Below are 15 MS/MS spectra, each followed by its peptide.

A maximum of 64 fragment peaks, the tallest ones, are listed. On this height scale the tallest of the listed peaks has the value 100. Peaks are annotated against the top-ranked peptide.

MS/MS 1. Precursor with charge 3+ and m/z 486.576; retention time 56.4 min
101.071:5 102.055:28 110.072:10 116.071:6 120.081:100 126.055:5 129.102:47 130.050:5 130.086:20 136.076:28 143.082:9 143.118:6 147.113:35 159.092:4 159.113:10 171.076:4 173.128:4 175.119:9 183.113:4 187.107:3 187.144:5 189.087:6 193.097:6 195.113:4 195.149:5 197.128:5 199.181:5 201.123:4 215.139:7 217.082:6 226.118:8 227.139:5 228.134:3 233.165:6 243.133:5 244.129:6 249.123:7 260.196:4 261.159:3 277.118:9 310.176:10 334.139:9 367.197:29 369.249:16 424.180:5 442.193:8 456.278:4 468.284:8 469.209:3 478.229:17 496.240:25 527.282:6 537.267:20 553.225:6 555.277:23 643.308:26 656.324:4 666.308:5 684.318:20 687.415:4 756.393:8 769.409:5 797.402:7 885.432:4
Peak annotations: a1 (102.055) | imm F (120.081) | y1-H2O (129.102) | y1-NH3 (130.086) | imm Y (136.076) | y1 (147.113) | a2 (189.087) | internal LE-CO (215.139) | b2 (217.082) | internal LF-CO (233.165) | internal LE (243.133) | internal DK (244.129) | internal FE-CO (249.123) | internal LF (261.159) | internal FE (277.118) | y2 (310.176) | internal FEG (334.139) | y3 (367.197) | b4-H2O (442.193) | y4-H2O (478.229) | y4 (496.240) | b5-H2O (555.277) | y5 (643.308) | y11-NH3++ (656.324) | b6-H2O (684.318) | y6 (756.393) | b7-H2O (797.402) | y7 (885.432)
Top candidate: ESDKLELFEGYK [0.99]
Bond coverage: 8 of 11
Measured neutral mass: 1456.706 Da

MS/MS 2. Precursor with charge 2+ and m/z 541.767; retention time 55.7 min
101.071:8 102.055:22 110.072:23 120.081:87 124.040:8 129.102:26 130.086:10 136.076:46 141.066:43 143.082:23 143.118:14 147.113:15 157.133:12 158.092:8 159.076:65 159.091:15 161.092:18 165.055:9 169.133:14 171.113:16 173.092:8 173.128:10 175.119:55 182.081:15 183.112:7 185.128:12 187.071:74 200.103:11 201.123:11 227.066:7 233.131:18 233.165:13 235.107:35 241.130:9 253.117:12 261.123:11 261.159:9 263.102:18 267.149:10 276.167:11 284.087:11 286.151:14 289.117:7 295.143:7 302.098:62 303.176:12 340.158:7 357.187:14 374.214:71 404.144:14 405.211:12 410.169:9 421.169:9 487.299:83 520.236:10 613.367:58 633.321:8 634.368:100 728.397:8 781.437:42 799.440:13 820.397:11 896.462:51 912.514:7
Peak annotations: imm Q (101.071) | imm E (102.055) | imm F (120.081) | internal IA-CO (157.133) | y1-NH3 (158.092) | a2 (159.076) | y1 (175.119) | internal IA (185.128) | b2 (187.071) | internal AQ (200.103) | internal FI-CO (233.165) | internal DF-CO (235.107) | internal FI (261.159) | internal DF (263.102) | internal FF-CO (267.149) | b3-H2O (284.087) | y2-NH3 (286.151) | internal FF (295.143) | b3 (302.098) | y2 (303.176) | y3-NH3 (357.187) | y3 (374.214) | internal DFF (410.169) | y4 (487.299) | y5 (634.368) | y6 (781.437) | y7 (896.462)
Top candidate: GEDFFIAQR [0.99]
Bond coverage: 7 of 8
Measured neutral mass: 1081.519 Da

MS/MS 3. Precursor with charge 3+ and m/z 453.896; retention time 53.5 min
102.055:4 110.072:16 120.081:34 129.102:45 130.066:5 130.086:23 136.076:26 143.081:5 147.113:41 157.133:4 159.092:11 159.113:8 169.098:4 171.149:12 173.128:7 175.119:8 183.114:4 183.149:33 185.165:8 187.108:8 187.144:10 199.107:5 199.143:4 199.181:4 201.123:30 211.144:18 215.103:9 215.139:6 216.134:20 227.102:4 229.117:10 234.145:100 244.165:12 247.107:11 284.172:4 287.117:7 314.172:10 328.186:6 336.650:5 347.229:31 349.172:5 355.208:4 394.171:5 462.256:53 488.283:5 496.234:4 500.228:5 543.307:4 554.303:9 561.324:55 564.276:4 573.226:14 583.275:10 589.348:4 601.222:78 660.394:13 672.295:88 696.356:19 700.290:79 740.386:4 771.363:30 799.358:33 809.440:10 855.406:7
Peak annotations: a1 (102.055) | imm H (110.072) | y1-H2O (129.102) | y1-NH3 (130.086) | imm Y (136.076) | y1 (147.113) | imm W (159.092) | y2 (284.172) | y3 (355.208) | y5 (554.303) | y6 (740.386) | y7 (855.406)
Top candidate: EYVIDWAQAHK [0.85]
Bond coverage: 6 of 10
Measured neutral mass: 1358.666 Da

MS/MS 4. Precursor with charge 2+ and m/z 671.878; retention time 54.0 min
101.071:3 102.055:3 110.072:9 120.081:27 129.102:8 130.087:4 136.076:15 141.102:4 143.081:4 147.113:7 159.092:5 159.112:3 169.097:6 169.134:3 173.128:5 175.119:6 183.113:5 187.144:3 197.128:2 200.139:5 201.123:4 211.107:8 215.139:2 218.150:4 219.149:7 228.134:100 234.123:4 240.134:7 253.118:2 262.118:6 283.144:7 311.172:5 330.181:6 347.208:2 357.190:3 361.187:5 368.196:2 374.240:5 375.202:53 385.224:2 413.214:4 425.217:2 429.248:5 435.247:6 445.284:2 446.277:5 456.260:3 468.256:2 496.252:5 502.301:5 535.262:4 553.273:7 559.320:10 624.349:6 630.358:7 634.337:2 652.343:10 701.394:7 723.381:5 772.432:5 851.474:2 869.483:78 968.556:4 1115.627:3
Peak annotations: imm F (120.081) | y1-H2O (129.102) | y1-NH3 (130.087) | internal PA-CO (141.102) | internal AA (143.081) | y1 (147.113) | internal PA (169.097) | internal VP-CO (169.134) | internal VP (197.128) | a2 (200.139) | y2-NH3 (201.123) | b2-NH3 (211.107) | y2 (218.150) | b2 (228.134) | internal NF-CO (234.123) | internal PAA (240.134) | internal NF (262.118) | internal PAAA (311.172) | a3 (347.208) | b3-H2O (357.190) | internal NFV (361.187) | internal PAAAG (368.196) | y4 (374.240) | b3 (375.202) | internal PAAAGG (425.217) | y11++ (435.247) | b4-H2O (456.260) | y6 (502.301) | y7 (559.320) | b6-H2O (624.349) | y8 (630.358) | y9 (701.394) | y10 (772.432) | y11 (869.483) | y12 (968.556) | y13 (1115.627)
Top candidate: INFVPAAAGGAGVAK [0.99]
Bond coverage: 11 of 14
Measured neutral mass: 1341.741 Da

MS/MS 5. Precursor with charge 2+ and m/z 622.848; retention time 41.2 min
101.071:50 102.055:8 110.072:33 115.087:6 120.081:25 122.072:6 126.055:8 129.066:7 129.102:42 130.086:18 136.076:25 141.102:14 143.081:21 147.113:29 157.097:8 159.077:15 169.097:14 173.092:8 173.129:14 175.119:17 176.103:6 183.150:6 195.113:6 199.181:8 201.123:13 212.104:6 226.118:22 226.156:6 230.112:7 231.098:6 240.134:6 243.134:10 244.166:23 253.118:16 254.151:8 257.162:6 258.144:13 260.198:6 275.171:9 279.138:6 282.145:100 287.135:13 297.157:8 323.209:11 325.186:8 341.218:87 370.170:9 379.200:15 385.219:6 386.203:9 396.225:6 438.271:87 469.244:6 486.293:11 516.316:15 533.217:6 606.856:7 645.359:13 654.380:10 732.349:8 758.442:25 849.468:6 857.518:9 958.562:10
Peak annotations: imm Q (101.071) | imm E (102.055) | y1-H2O (129.102) | y1-NH3 (130.086) | y1 (147.113) | b2 (159.077) | y2-H2O (257.162) | y2-NH3 (258.144) | y2 (275.171) | b3 (287.135) | b4-H2O (370.170) | y3-H2O (385.219) | y3-NH3 (386.203) | b5-H2O (469.244) | y4 (516.316) | y5 (645.359) | y6 (758.442) | y7 (857.518) | y8 (958.562)
Top candidate: TGQTVLELQQK [0.99]
Bond coverage: 8 of 10
Measured neutral mass: 1243.681 Da

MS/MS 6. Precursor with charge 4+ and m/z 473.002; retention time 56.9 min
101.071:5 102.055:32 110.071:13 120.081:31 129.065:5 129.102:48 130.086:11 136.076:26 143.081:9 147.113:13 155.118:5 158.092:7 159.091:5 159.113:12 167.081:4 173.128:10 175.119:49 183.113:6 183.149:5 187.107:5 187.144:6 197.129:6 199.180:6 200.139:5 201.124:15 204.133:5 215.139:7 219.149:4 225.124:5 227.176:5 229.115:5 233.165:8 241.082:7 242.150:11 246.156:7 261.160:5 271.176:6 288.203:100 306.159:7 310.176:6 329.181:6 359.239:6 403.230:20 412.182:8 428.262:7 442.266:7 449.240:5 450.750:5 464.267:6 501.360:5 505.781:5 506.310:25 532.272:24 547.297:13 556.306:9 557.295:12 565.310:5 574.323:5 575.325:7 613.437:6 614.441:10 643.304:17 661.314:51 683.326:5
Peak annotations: imm E (102.055) | y1-NH3 (158.092) | internal TV-CO (173.128) | y1 (175.119) | b2-NH3 (183.113) | internal LT-CO (187.144) | internal LT-H2O (197.129) | b2 (200.139) | internal TV (201.124) | internal LT (215.139) | y2-NH3 (271.176) | y2 (288.203) | b3 (329.181) | y3 (403.230) | b4 (442.266) | b9-H2O++ (505.781) | y4 (532.272) | b10-H2O++ (556.306) | b5 (557.295) | b10++ (565.310) | y5-H2O (643.304) | y5 (661.314)
Top candidate: KAEIDKELTTVEEDIR [0.99]
Bond coverage: 10 of 15
Measured neutral mass: 1887.979 Da

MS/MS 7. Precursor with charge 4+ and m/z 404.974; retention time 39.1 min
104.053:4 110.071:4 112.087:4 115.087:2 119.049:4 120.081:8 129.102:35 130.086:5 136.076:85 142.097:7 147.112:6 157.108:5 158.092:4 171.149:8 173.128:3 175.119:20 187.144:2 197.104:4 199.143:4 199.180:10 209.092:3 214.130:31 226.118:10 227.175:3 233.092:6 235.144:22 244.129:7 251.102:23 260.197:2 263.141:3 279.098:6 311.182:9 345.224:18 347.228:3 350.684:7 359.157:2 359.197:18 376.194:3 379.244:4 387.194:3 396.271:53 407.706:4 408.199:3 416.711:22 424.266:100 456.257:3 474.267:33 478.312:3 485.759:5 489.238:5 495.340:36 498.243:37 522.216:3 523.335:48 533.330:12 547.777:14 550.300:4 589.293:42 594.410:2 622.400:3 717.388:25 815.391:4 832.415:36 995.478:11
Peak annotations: imm R-NH3 (112.087) | imm Y (136.076) | y1-H2O (157.108) | y1-NH3 (158.092) | internal VV-CO (171.149) | y1 (175.119) | b2-NH3 (197.104) | internal VV (199.143) | b2 (214.130) | internal VY-CO (235.144) | internal DK (244.129) | internal YD-CO (251.102) | internal VY (263.141) | internal YD (279.098) | b3 (311.182) | y3 (345.224) | y6-NH3++ (350.684) | internal DKD (359.157) | y6++ (359.197) | a4 (396.271) | y7-H2O++ (407.706) | y7-NH3++ (408.199) | y7++ (416.711) | b4 (424.266) | y4-H2O (456.257) | y4 (474.267) | y8-H2O++ (489.238) | a5 (495.340) | y8++ (498.243) | internal YDKD (522.216) | b5 (523.335) | y9++ (547.777) | y5 (589.293) | a6 (594.410) | b6 (622.400) | y6 (717.388) | y7-NH3 (815.391) | y7 (832.415) | y8 (995.478)
Top candidate: RGPLVVYDKDEGLR [0.99]
Bond coverage: 11 of 13
Measured neutral mass: 1615.867 Da

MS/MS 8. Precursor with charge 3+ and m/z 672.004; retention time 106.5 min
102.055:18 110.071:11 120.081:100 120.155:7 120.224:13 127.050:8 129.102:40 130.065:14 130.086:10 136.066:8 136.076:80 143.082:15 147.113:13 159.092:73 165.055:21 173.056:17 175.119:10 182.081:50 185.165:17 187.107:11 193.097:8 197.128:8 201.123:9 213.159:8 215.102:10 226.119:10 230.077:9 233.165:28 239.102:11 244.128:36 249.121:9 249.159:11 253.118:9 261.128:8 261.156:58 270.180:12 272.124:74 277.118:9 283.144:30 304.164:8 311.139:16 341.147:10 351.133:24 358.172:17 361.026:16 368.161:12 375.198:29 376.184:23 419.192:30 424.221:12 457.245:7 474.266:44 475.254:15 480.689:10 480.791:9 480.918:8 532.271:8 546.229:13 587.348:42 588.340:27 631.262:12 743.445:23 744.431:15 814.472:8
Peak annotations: imm E (102.055) | imm F (120.081) | y1-H2O (129.102) | y1-NH3 (130.086) | imm Y (136.076) | y1 (147.113) | b2 (173.056) | internal VI-CO (185.165) | internal VI (213.159) | internal DN (230.077) | a3 (244.128) | internal FE-CO (249.121) | y2 (261.156) | internal GVI (270.180) | b3 (272.124) | internal FE (277.118) | internal YF-CO (283.144) | internal GVF (304.164) | internal YF (311.139) | y3-NH3 (358.172) | y3 (375.198) | b4 (419.192) | internal FIY (424.221) | y4 (474.266) | b5 (532.271) | y5 (587.348) | y7 (743.445) | y8 (814.472)
Top candidate: DGVFIYFEDNAGVIVNNK [0.99]
Bond coverage: 11 of 17
Measured neutral mass: 2012.990 Da

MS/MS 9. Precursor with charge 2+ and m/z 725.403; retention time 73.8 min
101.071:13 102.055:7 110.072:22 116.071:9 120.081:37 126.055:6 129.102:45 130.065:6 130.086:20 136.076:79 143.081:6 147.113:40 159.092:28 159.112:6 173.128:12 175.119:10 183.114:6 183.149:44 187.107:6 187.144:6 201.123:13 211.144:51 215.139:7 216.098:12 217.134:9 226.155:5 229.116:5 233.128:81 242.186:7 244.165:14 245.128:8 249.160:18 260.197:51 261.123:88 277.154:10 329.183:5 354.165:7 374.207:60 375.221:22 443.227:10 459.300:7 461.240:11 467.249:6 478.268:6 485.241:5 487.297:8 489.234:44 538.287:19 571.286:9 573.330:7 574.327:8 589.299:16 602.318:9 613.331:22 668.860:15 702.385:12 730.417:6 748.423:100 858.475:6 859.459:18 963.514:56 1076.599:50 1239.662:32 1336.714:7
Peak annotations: imm Q (101.071) | y1-H2O (129.102) | y1-NH3 (130.086) | imm Y (136.076) | y1 (147.113) | internal LS-CO (173.128) | internal LS-H2O (183.114) | a2 (183.149) | internal LS (201.123) | b2 (211.144) | internal SQ (216.098) | internal DL (229.116) | internal PY-CO (233.128) | y2-H2O (242.186) | internal YL-CO (249.160) | y2 (260.197) | internal PY (261.123) | internal YL (277.154) | internal LSQ (329.183) | b3 (374.207) | y3 (375.221) | internal PYLS (461.240) | internal PLYD (489.234) | y4 (538.287) | b5 (574.327) | internal PYLSQ (589.299) | internal PLYDL (602.318) | y11++ (668.860) | b6 (702.385) | y6-H2O (730.417) | y6 (748.423) | y7-H2O (858.475) | y7-NH3 (859.459) | y8 (963.514) | y9 (1076.599) | y10 (1239.662) | y11 (1336.714)
Top candidate: IPYLSQPLYDLK [0.99]
Bond coverage: 10 of 11
Measured neutral mass: 1448.791 Da

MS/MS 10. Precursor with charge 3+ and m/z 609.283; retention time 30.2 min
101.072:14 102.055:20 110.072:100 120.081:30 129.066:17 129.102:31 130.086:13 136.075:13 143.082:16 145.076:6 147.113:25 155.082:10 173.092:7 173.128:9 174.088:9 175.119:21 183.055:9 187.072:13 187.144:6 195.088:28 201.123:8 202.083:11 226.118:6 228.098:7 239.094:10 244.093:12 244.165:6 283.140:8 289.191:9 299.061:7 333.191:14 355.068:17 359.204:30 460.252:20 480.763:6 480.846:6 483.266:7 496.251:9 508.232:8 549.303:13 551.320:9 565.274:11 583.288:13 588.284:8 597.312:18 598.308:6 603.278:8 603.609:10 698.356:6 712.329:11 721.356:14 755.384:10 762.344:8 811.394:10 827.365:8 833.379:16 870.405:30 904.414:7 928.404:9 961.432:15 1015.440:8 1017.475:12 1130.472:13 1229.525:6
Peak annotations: imm H (110.072) | y1 (175.119) | b2 (195.088) | b6-H2O++ (283.140) | y3 (359.204) | y4 (460.252) | b5 (496.251) | y9++ (508.232) | b6-H2O (565.274) | b6 (583.288) | y5 (597.312) | precursor-H2O+++ (603.278) | precursor-NH3+++ (603.609) | b8 (811.394) | y7 (827.365) | y8 (928.404) | y9 (1015.440) | y10 (1130.472) | b12 (1229.525)
Top candidate: HGSTLSLDSTDDHTPSR [0.99]
Bond coverage: 11 of 16
Measured neutral mass: 1824.827 Da

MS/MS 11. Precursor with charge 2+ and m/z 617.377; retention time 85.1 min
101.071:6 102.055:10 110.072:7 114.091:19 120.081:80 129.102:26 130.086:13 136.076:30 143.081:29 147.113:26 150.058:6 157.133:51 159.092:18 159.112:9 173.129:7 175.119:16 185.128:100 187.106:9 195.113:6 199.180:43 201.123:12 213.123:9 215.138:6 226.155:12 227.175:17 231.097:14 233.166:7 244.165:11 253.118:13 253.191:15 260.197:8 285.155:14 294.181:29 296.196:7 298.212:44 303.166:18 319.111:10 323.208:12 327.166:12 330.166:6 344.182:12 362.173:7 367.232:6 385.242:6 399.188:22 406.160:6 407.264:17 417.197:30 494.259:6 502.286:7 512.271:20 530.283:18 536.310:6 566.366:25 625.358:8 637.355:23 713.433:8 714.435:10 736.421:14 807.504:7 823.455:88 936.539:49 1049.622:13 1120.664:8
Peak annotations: imm E (102.055) | imm F (120.081) | y1-H2O (129.102) | y1-NH3 (130.086) | y1 (147.113) | a2 (157.133) | internal SV-CO (159.112) | internal IS-CO (173.129) | b2 (185.128) | internal SV (187.106) | internal II-CO (199.180) | internal IS (201.123) | internal II (227.175) | internal TE (231.097) | y2 (294.181) | b3 (298.212) | internal VTE (330.166) | internal TEI (344.182) | internal AIIS (385.242) | y3 (407.264) | internal SVTE (417.197) | y4 (536.310) | y5 (637.355) | y6 (736.421) | y7 (823.455) | y8 (936.539) | y9 (1049.622) | y10 (1120.664)
Top candidate: LAIISVTEIFK [0.99]
Bond coverage: 10 of 10
Measured neutral mass: 1232.739 Da

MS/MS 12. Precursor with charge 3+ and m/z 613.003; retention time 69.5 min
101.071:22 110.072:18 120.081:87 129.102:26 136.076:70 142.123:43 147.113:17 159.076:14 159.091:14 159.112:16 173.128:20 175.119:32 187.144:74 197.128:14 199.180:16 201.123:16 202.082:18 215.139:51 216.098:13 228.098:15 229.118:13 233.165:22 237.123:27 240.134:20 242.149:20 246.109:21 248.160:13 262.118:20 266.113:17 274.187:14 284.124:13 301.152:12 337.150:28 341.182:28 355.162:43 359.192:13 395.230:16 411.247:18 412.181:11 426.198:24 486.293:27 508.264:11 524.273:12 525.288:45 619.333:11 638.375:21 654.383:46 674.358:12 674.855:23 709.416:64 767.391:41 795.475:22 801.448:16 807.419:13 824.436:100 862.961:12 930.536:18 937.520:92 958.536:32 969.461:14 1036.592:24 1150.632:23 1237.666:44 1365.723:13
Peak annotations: imm Q (101.071) | imm H (110.072) | internal TG (159.076) | internal SI-CO (173.128) | y1 (175.119) | a2 (187.144) | b2-H2O (197.128) | internal SI (201.123) | internal SN (202.082) | b2 (215.139) | internal QS (216.098) | internal TGS-H2O (228.098) | internal ID (229.118) | internal IQ (242.149) | internal TGS (246.109) | y2 (274.187) | internal SNV (301.152) | b4-H2O (341.182) | b4 (359.192) | y3 (411.247) | y4-NH3 (508.264) | y4 (525.288) | y11++ (619.333) | y5 (638.375) | y12-H2O++ (674.358) | y12-NH3++ (674.855) | y6 (709.416) | y7 (824.436) | y8 (937.520) | y9 (1036.592) | y10 (1150.632) | y11 (1237.666) | y12 (1365.723)
Top candidate: ITGSIQSNVIDAINHVR [0.99]
Bond coverage: 14 of 16
Measured neutral mass: 1835.987 Da

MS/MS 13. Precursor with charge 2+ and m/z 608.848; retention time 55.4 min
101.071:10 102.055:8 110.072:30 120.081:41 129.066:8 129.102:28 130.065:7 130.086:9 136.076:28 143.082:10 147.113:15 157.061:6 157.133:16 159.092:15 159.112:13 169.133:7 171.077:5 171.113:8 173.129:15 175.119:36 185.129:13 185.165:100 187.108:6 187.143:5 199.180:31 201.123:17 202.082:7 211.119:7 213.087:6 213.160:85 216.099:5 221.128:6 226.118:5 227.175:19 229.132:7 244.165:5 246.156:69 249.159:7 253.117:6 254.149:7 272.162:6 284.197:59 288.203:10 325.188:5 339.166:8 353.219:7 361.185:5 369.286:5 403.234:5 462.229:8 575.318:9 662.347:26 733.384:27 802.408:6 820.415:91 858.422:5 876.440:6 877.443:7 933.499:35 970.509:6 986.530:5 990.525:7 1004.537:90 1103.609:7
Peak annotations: internal AL-CO (157.133) | internal VA (171.113) | internal LS-CO (173.129) | y1 (175.119) | internal AL (185.129) | a2 (185.165) | internal LS (201.123) | b2 (213.160) | y2-NH3 (229.132) | y2 (246.156) | internal ALS-H2O (254.149) | internal ALS (272.162) | b3 (284.197) | y3 (361.185) | y4 (462.229) | y5 (575.318) | y6 (662.347) | y7 (733.384) | y8-H2O (802.408) | y8 (820.415) | y9 (933.499) | y10-H2O (986.530) | y10 (1004.537) | y11 (1103.609)
Top candidate: IVALSASLTDAR [0.99]
Bond coverage: 11 of 11
Measured neutral mass: 1215.681 Da

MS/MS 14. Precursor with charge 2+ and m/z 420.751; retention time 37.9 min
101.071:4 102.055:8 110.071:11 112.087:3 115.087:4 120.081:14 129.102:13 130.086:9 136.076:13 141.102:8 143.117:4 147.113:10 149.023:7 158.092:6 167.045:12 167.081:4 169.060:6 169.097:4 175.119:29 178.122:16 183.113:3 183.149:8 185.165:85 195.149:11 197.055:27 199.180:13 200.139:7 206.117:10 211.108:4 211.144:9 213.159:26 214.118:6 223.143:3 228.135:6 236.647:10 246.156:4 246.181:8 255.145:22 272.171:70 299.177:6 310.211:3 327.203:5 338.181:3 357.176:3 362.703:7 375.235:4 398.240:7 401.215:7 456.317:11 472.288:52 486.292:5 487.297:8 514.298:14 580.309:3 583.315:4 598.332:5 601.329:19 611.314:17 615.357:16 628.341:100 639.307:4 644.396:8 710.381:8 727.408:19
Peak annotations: imm E (102.055) | imm R-NH3 (112.087) | y1-NH3 (158.092) | y1 (175.119) | a2 (185.165) | b2-H2O (195.149) | internal NL-CO (200.139) | b2 (213.159) | internal VN (214.118) | internal NL (228.135) | y2-NH3 (255.145) | y2 (272.171) | b3 (327.203) | internal NLE (357.176) | y3 (401.215) | y4 (514.298) | y5-NH3 (611.314) | y5 (628.341) | y6-NH3 (710.381) | y6 (727.408)
Top candidate: LVNLEPR [0.99]
Bond coverage: 6 of 6
Measured neutral mass: 839.487 Da

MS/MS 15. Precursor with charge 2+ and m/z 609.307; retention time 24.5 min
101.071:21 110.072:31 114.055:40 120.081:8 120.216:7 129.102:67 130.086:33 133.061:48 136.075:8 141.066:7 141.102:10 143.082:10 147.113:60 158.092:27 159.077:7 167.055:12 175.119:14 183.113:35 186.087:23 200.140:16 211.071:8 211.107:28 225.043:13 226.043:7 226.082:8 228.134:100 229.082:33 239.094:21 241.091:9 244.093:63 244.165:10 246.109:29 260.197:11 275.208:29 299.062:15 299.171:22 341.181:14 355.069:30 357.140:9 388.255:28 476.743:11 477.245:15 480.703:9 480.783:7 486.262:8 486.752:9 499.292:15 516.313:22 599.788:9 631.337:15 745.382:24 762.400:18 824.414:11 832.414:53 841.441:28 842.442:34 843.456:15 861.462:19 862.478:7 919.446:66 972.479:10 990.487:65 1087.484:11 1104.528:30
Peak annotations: imm Q (101.071) | y1-H2O (129.102) | y1-NH3 (130.086) | internal AS-H2O (141.066) | y1 (147.113) | internal NA-CO (158.092) | internal AS (159.077) | internal NA (186.087) | a2 (200.140) | b2-NH3 (211.107) | b2 (228.134) | internal DQ (244.093) | internal ASS (246.109) | y2 (260.197) | b3 (299.171) | y4 (388.255) | y5 (516.313) | y6 (631.337) | y7 (745.382) | y8 (832.414) | y9 (919.446) | y10-H2O (972.479) | y10 (990.487) | y11 (1104.528)
Top candidate: INASSNDQGALK [0.90]
Bond coverage: 10 of 11
Measured neutral mass: 1216.599 Da

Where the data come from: The sample was taken from Drosophila melanogaster. The protease here was trypsin. Fragment spectra were generated by HCD and measured on Q Exactive.